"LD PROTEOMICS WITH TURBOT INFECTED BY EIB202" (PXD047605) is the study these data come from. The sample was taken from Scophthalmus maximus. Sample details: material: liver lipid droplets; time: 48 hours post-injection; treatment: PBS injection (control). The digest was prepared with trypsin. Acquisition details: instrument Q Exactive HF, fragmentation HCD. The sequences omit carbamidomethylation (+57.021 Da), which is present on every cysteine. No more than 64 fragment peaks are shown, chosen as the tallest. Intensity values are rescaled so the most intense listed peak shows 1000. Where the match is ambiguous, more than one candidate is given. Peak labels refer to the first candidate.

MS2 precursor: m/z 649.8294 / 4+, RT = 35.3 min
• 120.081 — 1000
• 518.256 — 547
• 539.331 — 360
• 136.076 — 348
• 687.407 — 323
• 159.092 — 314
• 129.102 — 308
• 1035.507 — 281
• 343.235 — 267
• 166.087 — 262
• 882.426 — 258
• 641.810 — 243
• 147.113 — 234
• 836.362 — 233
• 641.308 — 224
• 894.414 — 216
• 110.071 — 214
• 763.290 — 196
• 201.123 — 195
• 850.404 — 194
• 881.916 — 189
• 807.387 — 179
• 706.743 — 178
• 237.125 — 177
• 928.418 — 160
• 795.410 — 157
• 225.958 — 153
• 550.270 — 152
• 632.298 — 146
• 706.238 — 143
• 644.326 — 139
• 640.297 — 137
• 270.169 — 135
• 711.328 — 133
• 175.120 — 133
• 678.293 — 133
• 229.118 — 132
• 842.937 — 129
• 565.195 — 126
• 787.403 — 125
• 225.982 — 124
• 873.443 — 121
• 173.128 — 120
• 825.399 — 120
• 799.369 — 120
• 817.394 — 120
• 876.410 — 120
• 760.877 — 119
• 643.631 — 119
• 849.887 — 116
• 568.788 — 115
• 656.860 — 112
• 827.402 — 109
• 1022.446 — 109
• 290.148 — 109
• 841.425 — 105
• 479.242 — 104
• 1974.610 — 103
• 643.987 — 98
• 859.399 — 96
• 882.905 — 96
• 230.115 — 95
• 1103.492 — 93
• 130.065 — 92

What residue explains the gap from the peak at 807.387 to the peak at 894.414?
Peak-to-peak difference 87.027; matches serine (S), residue mass 87.032.

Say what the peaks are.
- y1 +K, 147.113
- y3 +PV, 343.235
- y7, 687.407
- y12++, 656.860
- y14++ +NY, 795.410
- b4, 479.242
- b5 +A, 550.270
- b8 +AAD, 807.387
- b9 +S, 894.414
- b13++, 711.328
- b14++ +V, 760.877
- b16++ +QN, 881.916
- b23+++, 817.394
- y1-H2O, 129.102
- y15-H2O++, 842.937
- b9-H2O, 876.410
- immonium H, 110.071
- immonium F, 120.081
- immonium Y, 136.076

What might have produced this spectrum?
- VQNHAAADSINYHVQNFGSSLPVK: 0.99

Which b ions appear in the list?
b4, b5, b8, b9, b13, b14, b16 and b23.